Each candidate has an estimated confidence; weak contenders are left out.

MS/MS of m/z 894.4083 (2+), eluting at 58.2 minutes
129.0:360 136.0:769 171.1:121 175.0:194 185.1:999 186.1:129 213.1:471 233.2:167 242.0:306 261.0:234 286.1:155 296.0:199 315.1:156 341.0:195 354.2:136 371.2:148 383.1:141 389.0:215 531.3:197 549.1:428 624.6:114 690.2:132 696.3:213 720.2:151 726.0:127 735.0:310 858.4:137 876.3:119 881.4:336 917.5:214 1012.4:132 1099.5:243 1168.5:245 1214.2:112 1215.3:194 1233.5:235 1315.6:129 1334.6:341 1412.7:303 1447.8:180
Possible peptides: {"VIYPTDSMGQFC[Carbamidomethyl]GQGK": 0.99}
PTMs: carbamidomethylation on C12; Explained intensity: 53%; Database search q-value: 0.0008; Measured neutral mass: 1786.802 Da; Order not shown by the fragments: V1-I2, T5-D6, G9-Q10, G13-K16
Assigned peaks:
129.0  y1-H2O
136.0  immonium Y
185.1  a2
213.1  b2
315.1  y3-NH3
371.2  y4-H2O
389.0  y4
531.3  y5-H2O
549.1  y5
696.3  y6
881.4  y8
1012.4  y9
1099.5  y10
1315.6  y12
1412.7  y13

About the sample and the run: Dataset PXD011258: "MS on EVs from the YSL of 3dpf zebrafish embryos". Sampled organism(s): Danio rerio. Digestion was done with trypsin. Fragmentation: HCD; instrument: LTQ Orbitrap. Fragments were measured at unit resolution, so match them within 0.5 m/z.